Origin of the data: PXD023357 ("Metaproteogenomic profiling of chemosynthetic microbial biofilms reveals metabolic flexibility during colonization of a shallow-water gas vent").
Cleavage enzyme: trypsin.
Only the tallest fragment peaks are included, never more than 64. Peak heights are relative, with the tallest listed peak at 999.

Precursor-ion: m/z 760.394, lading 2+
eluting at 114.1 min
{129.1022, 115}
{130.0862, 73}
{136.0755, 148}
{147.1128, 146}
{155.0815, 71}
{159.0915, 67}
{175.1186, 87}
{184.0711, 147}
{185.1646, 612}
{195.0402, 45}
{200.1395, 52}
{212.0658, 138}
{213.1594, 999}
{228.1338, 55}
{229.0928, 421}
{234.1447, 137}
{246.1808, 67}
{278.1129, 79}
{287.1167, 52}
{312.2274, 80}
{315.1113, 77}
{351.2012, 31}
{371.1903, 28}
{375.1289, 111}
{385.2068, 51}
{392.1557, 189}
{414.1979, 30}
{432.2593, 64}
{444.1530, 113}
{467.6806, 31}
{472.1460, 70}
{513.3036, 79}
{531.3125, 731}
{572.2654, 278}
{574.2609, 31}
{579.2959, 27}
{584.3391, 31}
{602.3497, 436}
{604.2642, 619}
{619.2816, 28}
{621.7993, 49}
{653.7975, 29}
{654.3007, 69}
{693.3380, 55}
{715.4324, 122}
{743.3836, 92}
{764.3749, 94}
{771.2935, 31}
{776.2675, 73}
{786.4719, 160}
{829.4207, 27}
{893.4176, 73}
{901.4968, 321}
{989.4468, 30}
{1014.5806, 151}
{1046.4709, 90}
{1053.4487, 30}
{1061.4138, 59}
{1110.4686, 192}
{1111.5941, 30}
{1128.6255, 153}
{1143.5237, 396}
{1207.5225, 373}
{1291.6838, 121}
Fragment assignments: y1-H2O = 129.10; y1-NH3 = 130.09; immonium Y = 136.08; y1 = 147.11; b2-NH3 = 212.07; b2 = 229.09; y2 = 234.14; DAIA internal = 371.19; b3-NH3 = 375.13; PSIS internal = 385.21; b3 = 392.16; NLDA internal = 414.20; y5-H2O = 513.30; y5 = 531.31; y6-H2O = 584.34; y6 = 602.35; b5 = 619.28; y7 = 715.43; y8 = 786.47; y9 = 901.50; y10 = 1014.58; y11-NH3 = 1111.59; y11 = 1128.63; y12 = 1291.68
Sequence: NNYNLDAIAPSISK 0.99
Modified residues: none; Molecular formula: C66H106N18O23; Calculated mass: 1518.7678 Da; Explained intensity: 42%; Bond coverage: 10 of 13; Neutral mass: 1518.773 Da; Stretches of unproven order: P10-I12
Likely co-fragmented peptide: LVVPGC[+57.0215]EANM[+15.9949]WVK (2+), giving b2 = 213.16; y2 = 246.18; b3 = 312.23; y3 = 432.26; y4 = 579.30; y5 = 693.34; y6 = 764.37; y7 = 893.42; y8 = 1053.45; y9 = 1110.47; y10 = 1207.52